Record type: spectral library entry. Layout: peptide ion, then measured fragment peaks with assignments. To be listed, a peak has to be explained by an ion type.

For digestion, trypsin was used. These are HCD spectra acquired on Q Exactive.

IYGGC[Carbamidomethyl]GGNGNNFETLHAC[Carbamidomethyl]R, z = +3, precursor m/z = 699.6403
(172.071 4%) = int(GN)
(175.119 28%) = y1
(218.059 7%) = int(GC[Carbamidomethyl])
(221.092 13%) = int(YG)
(229.093 4%) = int(NN)
(249.159 100%) = a2
(272.126 8%) = y4++
(275.080 14%) = int(GGC[Carbamidomethyl])
(277.154 22%) = b2
(278.113 9%) = int(YGG)
(286.114 6%) = int(NGN)
(332.101 3%) = int(GGC[Carbamidomethyl]G)
(334.176 7%) = b3
(335.149 27%) = y2
(400.158 3%) = int(NGNN)
(406.186 62%) = y3
(438.143 4%) = int(YGGC[Carbamidomethyl])
(517.248 4%) = y8++
(526.219 5%) = y4-NH3
(543.244 76%) = y4
(651.290 4%) = y11-NH3++
(656.329 26%) = y5
(659.801 7%) = y11++
(716.822 4%) = y12++
(736.821 3%) = y13-NH3++
(745.333 5%) = y13++
(757.378 44%) = y6
(765.333 8%) = y14-NH3++
(773.844 13%) = y14++
(868.406 6%) = y7-H2O
(882.372 4%) = y16++
(886.419 39%) = y7
(902.372 8%) = y17-NH3++
(910.881 13%) = y17++
(992.408 3%) = y18++
(1033.488 23%) = y8
(1130.511 4%) = y9-NH3
(1147.532 16%) = y9
(1261.574 7%) = y10
(1301.574 4%) = y11-NH3
(1318.596 13%) = y11
(1546.680 4%) = y14
Confidence in the match: secure

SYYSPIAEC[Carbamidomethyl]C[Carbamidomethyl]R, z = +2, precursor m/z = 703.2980
(102.055 3%) = immonium E
(133.043 3%) = immonium C(cam)
(136.076 92%) = immonium Y
(157.097 4%) = int(SP-CO)
(158.092 3%) = y1-NH3
(175.119 18%) = y1
(183.149 19%) = int(PI-CO)
(185.092 5%) = int(SP)
(211.144 10%) = int(PI)
(223.107 100%) = a2
(251.103 59%) = b2
(298.176 3%) = int(SPI)
(335.151 3%) = y2
(396.155 4%) = b3-H2O
(414.166 10%) = b3
(453.203 17%) = y7++
(478.153 3%) = y3-NH3
(495.179 11%) = y3
(624.221 11%) = y4
(695.259 30%) = y5
(808.343 11%) = y6
(888.364 3%) = y7-NH3
(905.395 63%) = y7
(992.427 31%) = y8
(1155.491 17%) = y9
Confidence in the match: secure

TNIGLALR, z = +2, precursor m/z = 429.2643
(74.061 45%) = a1
(86.097 100%) = immonium L/I
(87.056 5%) = immonium N
(158.092 5%) = y1-NH3
(175.119 27%) = y1
(188.103 6%) = a2
(199.071 9%) = b2-NH3
(216.098 61%) = b2
(271.176 5%) = y2-NH3
(288.203 5%) = y2
(359.240 13%) = y3
(472.325 11%) = y4
(529.345 44%) = y5
(642.429 19%) = y6
Confidence in the match: secure

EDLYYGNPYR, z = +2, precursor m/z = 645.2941
(102.055 7%) = a1
(136.076 100%) = immonium Y
(175.119 22%) = y1
(217.082 12%) = a2
(227.066 23%) = b2-H2O
(245.076 66%) = b2
(330.165 6%) = a3
(340.150 9%) = b3-H2O
(358.160 18%) = b3
(418.208 17%) = y3-NH3
(435.234 20%) = y3
(532.252 5%) = y4-NH3
(549.276 7%) = y4
(606.298 59%) = y5
(752.337 3%) = y6-NH3
(769.361 77%) = y6
(932.424 38%) = y7
(1045.505 9%) = y8
Confidence in the match: secure